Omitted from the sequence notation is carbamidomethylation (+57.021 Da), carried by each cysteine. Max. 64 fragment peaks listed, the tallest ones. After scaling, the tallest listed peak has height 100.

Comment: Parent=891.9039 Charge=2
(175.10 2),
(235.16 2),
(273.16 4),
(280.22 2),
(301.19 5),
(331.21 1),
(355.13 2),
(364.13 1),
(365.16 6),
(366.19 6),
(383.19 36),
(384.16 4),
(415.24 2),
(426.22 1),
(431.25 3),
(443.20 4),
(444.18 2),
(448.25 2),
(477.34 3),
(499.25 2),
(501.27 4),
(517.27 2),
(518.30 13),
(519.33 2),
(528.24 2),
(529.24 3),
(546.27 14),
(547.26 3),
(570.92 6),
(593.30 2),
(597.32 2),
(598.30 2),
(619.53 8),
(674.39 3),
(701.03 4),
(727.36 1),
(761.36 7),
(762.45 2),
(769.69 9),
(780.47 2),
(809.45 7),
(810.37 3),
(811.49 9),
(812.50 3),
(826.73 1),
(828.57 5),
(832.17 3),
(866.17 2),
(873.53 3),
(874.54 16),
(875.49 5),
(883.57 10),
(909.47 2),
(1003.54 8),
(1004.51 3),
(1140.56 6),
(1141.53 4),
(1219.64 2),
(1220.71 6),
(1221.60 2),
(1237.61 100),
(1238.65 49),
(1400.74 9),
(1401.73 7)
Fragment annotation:
365.16: b3-H2O
383.19: b3
384.16: b3 iso1
431.25: y3
518.30: a4
528.24: b4-H2O
529.24: b4-NH3
546.27: b4
547.26: b4 iso1
570.92: y10²⁺
619.53: y11²⁺
674.39: y6
701.03: y12²⁺
761.36: y7
769.69: y13²⁺
874.54: y8
875.49: y8 iso1
1003.54: y9
1140.56: y10
1141.53: y10 iso1
1219.64: y11-H2O
1220.71: y11-NH3
1221.60: y11-NH3 iso1
1237.61: y11
1238.65: y11 iso1
1400.74: y12
1401.73: y12 iso1
Best hit: MNHYPHELSGGEQQR (very strong, 99%)
Theoretical neutral mass: 1781.7904 Da | Mass error: +1.6 ppm | Cleavages seen: 9 of 14 | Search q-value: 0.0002 | Observed mass: 1781.793 Da | Order not shown by the fragments: M1-N2, G10-E12, Q13-R15

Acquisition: Conditions of this sample: organism: enrichment culture (Acetobacterium wieringae and Comamonas sp.); material: cells; medium: H2/bicarbonate minimal medium; treatment: isoprene; time: 10 days. Proteolysis was carried out with trypsin. Fragmentation by HCD; spectra measured on Orbitrap Fusion Lumos. Fragments were measured at unit resolution, so match them within 0.5 m/z.